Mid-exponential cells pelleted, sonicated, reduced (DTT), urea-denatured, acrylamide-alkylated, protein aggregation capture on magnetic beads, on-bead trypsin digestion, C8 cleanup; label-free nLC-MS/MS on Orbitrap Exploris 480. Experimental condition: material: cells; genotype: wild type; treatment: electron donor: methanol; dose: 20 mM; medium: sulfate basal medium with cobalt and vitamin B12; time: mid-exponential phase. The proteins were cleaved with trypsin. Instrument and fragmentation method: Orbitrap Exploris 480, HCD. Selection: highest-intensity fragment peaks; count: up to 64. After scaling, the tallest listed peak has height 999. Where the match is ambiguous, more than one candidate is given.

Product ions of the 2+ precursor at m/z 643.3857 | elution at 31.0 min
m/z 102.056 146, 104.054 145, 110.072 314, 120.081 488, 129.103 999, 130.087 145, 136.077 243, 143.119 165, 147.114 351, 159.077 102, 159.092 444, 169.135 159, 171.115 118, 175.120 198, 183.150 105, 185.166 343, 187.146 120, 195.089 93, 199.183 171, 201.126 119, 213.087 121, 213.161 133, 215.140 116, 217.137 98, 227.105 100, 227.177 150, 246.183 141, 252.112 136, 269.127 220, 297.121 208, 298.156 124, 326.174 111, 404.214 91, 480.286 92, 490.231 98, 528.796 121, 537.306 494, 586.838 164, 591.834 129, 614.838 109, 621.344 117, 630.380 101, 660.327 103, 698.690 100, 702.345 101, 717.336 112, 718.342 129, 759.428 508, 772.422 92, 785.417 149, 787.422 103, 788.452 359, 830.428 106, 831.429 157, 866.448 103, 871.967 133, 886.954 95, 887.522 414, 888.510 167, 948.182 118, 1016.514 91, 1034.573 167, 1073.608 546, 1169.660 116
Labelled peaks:
147.114: y1
404.214: y4
630.380: y6
759.428: y7
887.522: y8
1073.608: y9
537.306: y9^2
586.838: y10^2
213.161: b2
129.103: y1-H2O
130.087: y1-NH3
528.796: y9-NH3^2
185.166: a2
102.056: Imm-E
159.092: Imm-W
Leading candidate: LVWKELLAGEK (confidence 99%)
Source protein: isocitrate dehydrogenase (NADP(+)) (C3Y92_12950, A0A4P6HM41); Measured neutral mass: 1284.757 Da